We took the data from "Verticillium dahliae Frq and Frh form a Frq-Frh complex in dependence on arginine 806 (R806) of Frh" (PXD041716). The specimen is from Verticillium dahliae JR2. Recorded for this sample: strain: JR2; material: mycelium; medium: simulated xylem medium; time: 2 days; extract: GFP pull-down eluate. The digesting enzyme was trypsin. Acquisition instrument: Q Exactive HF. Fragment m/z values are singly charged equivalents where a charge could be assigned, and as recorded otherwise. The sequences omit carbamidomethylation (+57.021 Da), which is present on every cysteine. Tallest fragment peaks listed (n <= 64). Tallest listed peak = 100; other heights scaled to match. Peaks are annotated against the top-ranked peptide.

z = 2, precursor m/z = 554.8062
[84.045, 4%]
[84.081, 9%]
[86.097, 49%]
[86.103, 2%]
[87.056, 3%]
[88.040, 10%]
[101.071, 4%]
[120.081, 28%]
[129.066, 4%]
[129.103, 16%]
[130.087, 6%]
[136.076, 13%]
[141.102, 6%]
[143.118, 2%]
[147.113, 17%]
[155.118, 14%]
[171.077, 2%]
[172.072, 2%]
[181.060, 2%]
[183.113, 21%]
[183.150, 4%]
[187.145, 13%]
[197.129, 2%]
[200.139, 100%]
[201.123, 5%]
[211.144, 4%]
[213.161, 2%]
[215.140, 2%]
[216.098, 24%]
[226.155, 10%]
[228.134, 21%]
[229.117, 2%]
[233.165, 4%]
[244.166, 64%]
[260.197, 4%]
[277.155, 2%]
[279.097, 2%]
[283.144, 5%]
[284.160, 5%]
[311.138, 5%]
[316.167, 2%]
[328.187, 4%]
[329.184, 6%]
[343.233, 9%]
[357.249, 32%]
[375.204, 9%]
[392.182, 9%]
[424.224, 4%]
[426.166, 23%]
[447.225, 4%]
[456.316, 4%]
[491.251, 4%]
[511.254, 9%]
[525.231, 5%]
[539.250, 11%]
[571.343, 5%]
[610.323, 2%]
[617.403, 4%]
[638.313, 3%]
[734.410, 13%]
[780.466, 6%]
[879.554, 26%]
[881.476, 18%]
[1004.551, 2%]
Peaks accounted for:
y1 147.113
y2 244.166
y3 343.233
y4 456.316
y5 571.343
y6 734.410
y7 881.476
b2 228.134
b3 375.204
y1-H2O 129.103
y1-NH3 130.087
y2-H2O 226.155
a1 87.056
a2 200.139
int VP 197.129
int DI-CO 201.123
int IV 213.161
int DI 229.117
int YD 279.097
int FY-CO 283.144
int FY 311.138
int DIV 328.187
int YDI 392.182
int LFY 424.224
int FYD 426.166
int YDIV 491.251
int LFYD 539.250
imm(K-NH3) 84.081
imm(L/I) 86.097
imm(D) 88.040
imm(F) 120.081
imm(Y) 136.076
First choice: NLFYDIVPK, probability 99%
Mods: none
Calculated mass: 1107.5964 Da
Mass error: +1.3 ppm
Explained intensity: 68%
Cleavages seen: 7 of 8
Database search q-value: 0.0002
Organism: Verticillium dahliae
Precursor neutral mass: 1107.598 Da
Cleavage: one end was not made by the enzyme
Order taken from the database: N1-L2